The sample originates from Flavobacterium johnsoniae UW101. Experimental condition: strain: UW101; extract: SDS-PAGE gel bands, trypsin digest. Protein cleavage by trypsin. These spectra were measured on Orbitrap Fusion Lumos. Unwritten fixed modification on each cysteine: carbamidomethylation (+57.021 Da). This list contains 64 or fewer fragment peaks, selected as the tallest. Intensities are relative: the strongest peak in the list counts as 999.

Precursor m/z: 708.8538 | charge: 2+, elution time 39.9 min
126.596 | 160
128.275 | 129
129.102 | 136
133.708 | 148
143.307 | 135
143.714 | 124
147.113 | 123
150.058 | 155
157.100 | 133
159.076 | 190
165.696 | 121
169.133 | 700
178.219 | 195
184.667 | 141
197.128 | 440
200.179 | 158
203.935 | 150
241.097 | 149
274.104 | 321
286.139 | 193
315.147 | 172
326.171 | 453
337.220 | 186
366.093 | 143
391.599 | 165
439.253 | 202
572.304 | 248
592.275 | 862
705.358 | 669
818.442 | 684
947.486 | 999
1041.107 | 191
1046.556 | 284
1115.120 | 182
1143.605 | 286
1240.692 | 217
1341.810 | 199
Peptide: TGDPVEIIGMGAEK
Chance of being right: 99%
PTMs: none
Formula: C60H101N15O22S
Calculated mass: 1415.6966 Da
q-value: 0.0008
From protein: Elongation factor Tu (tuf, A5FIJ9)
Measured neutral mass: 1415.693 Da
Residues the ladder does not order: T1-G2, G9-E13
Ions assigned: y(1)-H2O+ = 129.10, y(1)+ = 147.11, b(2)+ = 159.08, internal PV-CO = 169.13, internal PV = 197.13, b(3)+ = 274.10, internal PVE = 326.17, internal PVEI = 439.25, y(11)++ = 572.30, y(6)+ = 592.28, y(7)+ = 705.36, y(8)+ = 818.44, y(9)+ = 947.49, y(10)+ = 1046.56, y(11)+ = 1143.61